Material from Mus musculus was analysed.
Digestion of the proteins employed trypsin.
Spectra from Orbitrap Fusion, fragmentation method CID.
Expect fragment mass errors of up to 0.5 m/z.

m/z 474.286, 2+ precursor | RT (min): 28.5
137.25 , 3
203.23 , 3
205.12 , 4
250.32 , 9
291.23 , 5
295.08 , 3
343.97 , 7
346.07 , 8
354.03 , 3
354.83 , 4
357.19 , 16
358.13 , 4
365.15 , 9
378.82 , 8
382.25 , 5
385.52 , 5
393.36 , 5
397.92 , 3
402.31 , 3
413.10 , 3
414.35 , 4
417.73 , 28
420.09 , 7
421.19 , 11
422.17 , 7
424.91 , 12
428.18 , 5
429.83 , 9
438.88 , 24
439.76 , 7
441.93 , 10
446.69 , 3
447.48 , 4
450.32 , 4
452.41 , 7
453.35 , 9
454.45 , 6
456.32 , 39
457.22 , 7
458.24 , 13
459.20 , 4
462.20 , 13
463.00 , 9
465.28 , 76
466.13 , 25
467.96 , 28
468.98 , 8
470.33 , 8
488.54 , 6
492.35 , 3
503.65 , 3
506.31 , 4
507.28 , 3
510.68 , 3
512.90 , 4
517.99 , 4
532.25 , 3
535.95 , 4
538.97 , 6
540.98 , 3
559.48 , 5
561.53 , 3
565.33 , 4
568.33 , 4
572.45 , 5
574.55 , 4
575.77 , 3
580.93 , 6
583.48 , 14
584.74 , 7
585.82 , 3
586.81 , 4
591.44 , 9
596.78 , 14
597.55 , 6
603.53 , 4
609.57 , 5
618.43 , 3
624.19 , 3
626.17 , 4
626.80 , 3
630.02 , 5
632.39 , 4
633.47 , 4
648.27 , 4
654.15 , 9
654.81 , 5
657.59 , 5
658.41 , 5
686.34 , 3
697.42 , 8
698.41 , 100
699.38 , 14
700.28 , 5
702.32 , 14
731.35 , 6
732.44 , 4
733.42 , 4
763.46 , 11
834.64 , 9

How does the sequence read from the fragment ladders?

A precursor at m/z 474.286 with charge 2+ means a neutral mass of 946.557 Da.

y ladder (C-terminus first), start = water + proton (19.018):
y? 357.19: +338.17 = residues left unassigned
y? 470.33: +113.14 = L/I
y? 583.48: +113.15 = L/I
y? 698.41: +114.93 = D
y? 834.64: +136.23 = residues left unassigned
Last y -> MH+ (whole peptide): 112.92 = L/I

b ions read from the N-terminal end; the starting point is a proton (1.007):
b? 250.32: +249.31 = residues left unassigned
b? 365.15: +114.83 = D
b? 591.44: +226.29 = a gap consistent with E + P, or L/I + L/I
b? 763.46: +172.02 = a gap consistent with A + T, or D + G
The gap from the last b ion to the whole peptide (MH+, less water) is 166.09, which corresponds to residues left unassigned

The steps fix L[136.23]DLL[172.02][166.09], where a mass stands for residues that they leave open. L is written for L/I.

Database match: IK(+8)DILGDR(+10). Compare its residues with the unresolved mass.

136.23 = K(+8) (calculated 136.109)
172.02 = GD (calculated 172.048)
166.09 = R(+10) (calculated 166.109)
The peptide's calculated mass is 946.557 Da.

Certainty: 99%
Fragment assignments:
b2: 250.32
y3: 357.19
y3 isotope: 358.13
b3: 365.15
y7^2: 417.73
y4-NH3: 453.35
precursor-H2O^2: 465.28
y4: 470.33
y5-H2O: 565.33
y5: 583.48
b5: 591.44
y6: 698.41
y6 isotope: 699.38
b7: 763.46
y7: 834.64